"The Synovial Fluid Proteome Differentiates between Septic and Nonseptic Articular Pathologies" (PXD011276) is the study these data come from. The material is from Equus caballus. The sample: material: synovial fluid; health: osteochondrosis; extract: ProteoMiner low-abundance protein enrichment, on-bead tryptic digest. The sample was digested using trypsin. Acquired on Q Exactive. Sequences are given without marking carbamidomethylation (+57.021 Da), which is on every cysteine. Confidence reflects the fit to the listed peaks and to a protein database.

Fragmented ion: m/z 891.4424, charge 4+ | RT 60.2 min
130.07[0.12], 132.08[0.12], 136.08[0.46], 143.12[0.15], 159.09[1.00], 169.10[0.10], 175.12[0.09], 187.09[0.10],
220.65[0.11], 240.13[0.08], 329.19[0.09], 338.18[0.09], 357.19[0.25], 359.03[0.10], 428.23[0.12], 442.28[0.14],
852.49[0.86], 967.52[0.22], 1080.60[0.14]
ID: GLWAPAADTHEGHITSDMQLSTYLDPALELGPR - 0.90
PTMs: none | Error: +5.8 ppm | Intensity explained: 85% | Bond coverage: 8 of 32 | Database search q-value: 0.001 | Neutral mass: 3561.740 Da
Ion assignments: 159.09 [Imm-W] | 852.49 [y8] | 136.08 [Imm-Y] | 357.19 [b3] | 967.52 [y9] | 143.12 [a2] | 1080.60 [y10] | 442.28 [y4] | 428.23 [b4] | 169.10 [internal-AP] | 175.12 [y1] | 329.19 [y3] | 240.13 [internal-APA]